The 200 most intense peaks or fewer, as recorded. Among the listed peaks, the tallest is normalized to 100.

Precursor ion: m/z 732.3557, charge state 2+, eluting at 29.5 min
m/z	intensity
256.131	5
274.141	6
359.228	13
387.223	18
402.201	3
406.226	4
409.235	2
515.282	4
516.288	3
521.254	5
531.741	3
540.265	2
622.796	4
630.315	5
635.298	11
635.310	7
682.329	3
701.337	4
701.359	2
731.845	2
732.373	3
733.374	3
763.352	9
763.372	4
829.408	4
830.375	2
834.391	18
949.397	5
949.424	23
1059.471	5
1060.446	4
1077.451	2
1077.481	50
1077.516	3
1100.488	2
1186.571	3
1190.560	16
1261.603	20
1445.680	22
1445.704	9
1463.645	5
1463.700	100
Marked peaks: y_4 = 406.23, y_5 +D = 521.25, y_6 +N = 635.30, y_7 +Q = 763.35, y_8 +A = 834.39, y_9 +D = 949.42, y_10 +Q = 1077.48, y_11 +I = 1190.56, y_12 +A = 1261.60, b_3 +TTA = 274.14, b_4 +I = 387.22, b_5 +Q = 515.28, b_6 +D = 630.32, b_7 +A = 701.34, b_8 +Q = 829.41, y_10-H2O = 1059.47, y_10-NH3 = 1060.45, y_12-NH3++ = 622.80, b_3-H2O = 256.13, a_4 = 359.23, prec = 1463.70
Matches:
  TTAIQDAQNDSATK, 99%
Modifications: none
Precursor error: +4.7 ppm
Bond coverage: 9 of 13
Specificity: one end was not made by the enzyme
Order not shown by the fragments: S11-K14

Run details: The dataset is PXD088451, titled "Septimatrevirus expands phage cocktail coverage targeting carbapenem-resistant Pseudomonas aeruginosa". Proteins were subjected to digestion with trypsin. The mass spectrometer used for acquisition was timsTOF HT.